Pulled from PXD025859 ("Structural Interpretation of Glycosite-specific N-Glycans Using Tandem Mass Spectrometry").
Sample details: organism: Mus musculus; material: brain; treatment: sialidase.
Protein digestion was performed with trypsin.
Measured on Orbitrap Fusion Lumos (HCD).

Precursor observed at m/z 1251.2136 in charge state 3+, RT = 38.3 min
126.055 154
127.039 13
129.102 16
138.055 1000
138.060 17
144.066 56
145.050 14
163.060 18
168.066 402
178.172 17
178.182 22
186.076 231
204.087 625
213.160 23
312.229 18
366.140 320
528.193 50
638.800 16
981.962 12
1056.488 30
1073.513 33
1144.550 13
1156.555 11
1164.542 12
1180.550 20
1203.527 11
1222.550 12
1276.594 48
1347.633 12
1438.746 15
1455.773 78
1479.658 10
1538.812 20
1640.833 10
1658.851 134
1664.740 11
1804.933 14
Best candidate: VLVAPPSEEANTTK, glycosylated (about 2296 Da of glycan, composition uncertain) 0.90
Observed mass: 3750.619 Da
Fragment annotation: {"1073.513": "y10", "1144.550": "y11", "213.160": "b2", "312.229": "b3", "129.102": "y1-H2O", "1056.488": "y10-NH3", "138.055": "ox HexNAc fragment", "144.066": "ox HexNAc fragment", "168.066": "ox HexNAc-2H2O", "186.076": "ox HexNAc-H2O", "204.087": "ox HexNAc", "366.140": "ox HexHexNAc", "528.193": "ox Hex2HexNAc", "1455.773": "Y0", "1658.851": "Y1", "1804.933": "Y1+Fuc"}